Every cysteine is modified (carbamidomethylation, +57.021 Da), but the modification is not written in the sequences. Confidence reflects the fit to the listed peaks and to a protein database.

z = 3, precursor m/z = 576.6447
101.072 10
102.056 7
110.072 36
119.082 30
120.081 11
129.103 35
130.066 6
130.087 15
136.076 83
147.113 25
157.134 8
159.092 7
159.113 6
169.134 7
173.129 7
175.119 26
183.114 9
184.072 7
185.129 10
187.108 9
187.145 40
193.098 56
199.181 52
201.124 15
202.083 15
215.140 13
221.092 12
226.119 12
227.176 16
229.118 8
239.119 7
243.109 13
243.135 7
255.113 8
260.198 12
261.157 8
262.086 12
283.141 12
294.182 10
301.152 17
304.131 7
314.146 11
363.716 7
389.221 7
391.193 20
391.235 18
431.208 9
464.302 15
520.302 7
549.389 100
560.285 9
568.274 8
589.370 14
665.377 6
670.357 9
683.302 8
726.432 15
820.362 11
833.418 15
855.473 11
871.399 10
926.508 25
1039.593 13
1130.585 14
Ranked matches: {"IINSVAPSIYGHTDIK": "very likely, 90%"}
Modified residues: none
Formula: C78H126N20O24
Theoretical neutral mass: 1726.9254 Da
Error: -7.6 ppm
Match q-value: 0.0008
Precursor neutral mass: 1726.912 Da
Peak annotations:
- 110.072: immonium H
- 129.103: y1-H2O
- 130.087: y1-NH3
- 136.076: immonium Y
- 147.113: y1
- 199.181: a2
- 227.176: b2
- 260.198: y2
- 283.141: internal NSV-H2O
- 301.152: internal NSV
- 670.357: y6
- 833.418: y7
- 1130.585: y10

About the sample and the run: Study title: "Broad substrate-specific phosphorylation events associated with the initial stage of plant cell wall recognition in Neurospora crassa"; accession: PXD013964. Biological source: Neurospora crassa. Proteins were digested with trypsin. Note that the instrument was Q Exactive.